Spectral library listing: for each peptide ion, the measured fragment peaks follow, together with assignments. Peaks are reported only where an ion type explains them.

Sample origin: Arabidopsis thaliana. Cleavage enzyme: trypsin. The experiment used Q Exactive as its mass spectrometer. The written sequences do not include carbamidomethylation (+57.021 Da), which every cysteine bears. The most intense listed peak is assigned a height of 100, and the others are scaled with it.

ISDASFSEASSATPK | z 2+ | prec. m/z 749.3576
120.081	15 = immonium F
129.102	10 = y1-H2O
147.112	10 = y1
159.075	7 = int AS
173.128	51 = a2
183.112	10 = b2-H2O
187.071	13 = int DA
201.123	46 = b2
203.066	15 = int SD
207.111	9 = int SF-CO
226.156	11 = y2-H2O
235.107	10 = int SF
244.164	87 = y2
246.109	9 = int ASS
256.092	9 = int SDA-H2O
274.102	37 = int SDA
298.138	43 = b3-H2O
316.149	72 = b3
345.212	32 = y3
359.192	14 = a4
361.133	23 = int SDAS
387.185	22 = b4
456.207	14 = b5-H2O
474.218	9 = b5
503.282	8 = y5
590.313	33 = y6
603.272	8 = b6-H2O
621.285	7 = b6
661.350	45 = y7
790.391	38 = y8
859.410	11 = y9-H2O
877.424	100 = y9
1006.477	11 = y10-H2O
1024.492	75 = y10
1111.524	85 = y11
1182.558	23 = y12
1297.583	22 = y13
1384.611	42 = y14
ID confidence: 0.99

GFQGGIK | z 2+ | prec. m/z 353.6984
84.045	8 = immonium Q-NH3
84.081	10 = immonium K-NH3
86.097	18 = immonium L/I
101.071	17 = immonium Q
120.081	73 = immonium F
129.102	16 = y1-H2O
130.086	9 = y1-NH3
147.112	21 = y1
158.092	3 = int QG-CO
177.102	100 = a2
186.087	2 = int QG
205.096	12 = b2
243.108	5 = int QGG
260.196	3 = y2
276.132	2 = int FQ
317.217	3 = y3
325.187	2 = y6++
356.192	4 = int QGGI
374.239	23 = y4
485.271	26 = y5-NH3
502.297	20 = y5
ID confidence: 0.99

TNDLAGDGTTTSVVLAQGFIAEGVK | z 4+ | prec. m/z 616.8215
216.097	41 = b2
230.077	11 = int GDG
246.181	11 = y2
286.175	13 = y3-NH3
303.201	32 = y3
331.124	57 = b3
357.174	11 = int DLAG
371.191	11 = int IAEG
416.213	10 = a4
427.180	13 = b4-NH3
432.242	17 = y4
444.206	16 = b4
465.755	16 = y9-H2O++
503.281	69 = y5
515.243	15 = b5
572.264	9 = b6
598.360	10 = y6-H2O
763.431	28 = y7
820.456	100 = y8
931.483	28 = y9-NH3
948.509	31 = y9
1019.551	34 = y10
1020.555	34 = y10 13C
1132.623	15 = y11
1231.711	10 = y12
ID confidence: 0.99

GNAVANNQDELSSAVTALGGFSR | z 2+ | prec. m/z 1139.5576
157.133	22 = int AL-CO
172.072	26 = b2
175.118	19 = y1
185.128	28 = int AL
186.086	11 = int NA
226.082	7 = b3-NH3
243.108	95 = b3
262.149	12 = y2
325.150	9 = b4-NH3
342.176	28 = b4
413.209	9 = b5
466.240	18 = y4
510.233	10 = b6-NH3
523.261	97 = y5
636.340	45 = y6
707.386	51 = y7
752.331	12 = b8-NH3
808.429	100 = y8
907.502	39 = y9
978.533	23 = y10
996.385	12 = b10-NH3
1065.565	56 = y11
1152.601	84 = y12
1265.683	28 = y13
1394.729	30 = y14
1509.749	48 = y15
1637.823	21 = y16
1751.864	27 = y17
1865.895	29 = y18
ID confidence: 0.99